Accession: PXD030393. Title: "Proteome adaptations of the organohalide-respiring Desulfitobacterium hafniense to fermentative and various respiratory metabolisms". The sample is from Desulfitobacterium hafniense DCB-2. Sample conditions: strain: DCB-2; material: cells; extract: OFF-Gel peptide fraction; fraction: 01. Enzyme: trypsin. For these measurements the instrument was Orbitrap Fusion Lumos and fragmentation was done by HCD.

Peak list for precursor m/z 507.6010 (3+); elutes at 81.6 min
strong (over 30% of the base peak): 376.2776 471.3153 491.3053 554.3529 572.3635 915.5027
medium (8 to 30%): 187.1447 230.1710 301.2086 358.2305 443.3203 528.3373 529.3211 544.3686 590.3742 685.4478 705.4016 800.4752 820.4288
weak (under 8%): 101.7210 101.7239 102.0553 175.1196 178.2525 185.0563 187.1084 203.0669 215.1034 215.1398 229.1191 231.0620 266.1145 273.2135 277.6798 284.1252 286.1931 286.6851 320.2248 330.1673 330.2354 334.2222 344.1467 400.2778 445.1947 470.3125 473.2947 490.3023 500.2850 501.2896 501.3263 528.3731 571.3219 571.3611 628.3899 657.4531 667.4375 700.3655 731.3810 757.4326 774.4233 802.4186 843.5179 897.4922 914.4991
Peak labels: {"y1 +R": 175.12, "b2 +(tmt)-LG": 400.28, "b3 +E": 529.32, "b4 +V": 628.39, "b5 +E": 757.43, "y4-CH4SO": 500.29, "y5-CH4SO": 571.32, "y6-CH4SO": 700.37, "a3": 501.33, "immonium E": 102.06, "whole tag": 230.17}
Proposed sequence: (tmt)-LGEVEEAEM(ox)LR
Reliability: 90%
Monoisotopic mass: 1519.7755 Da | Bond coverage: 5 of 10 | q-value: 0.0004 | Taxon: Desulfitobacterium hafniense | Observed mass: 1519.781 Da | Residues the ladder does not order: L1-G2, E6-L10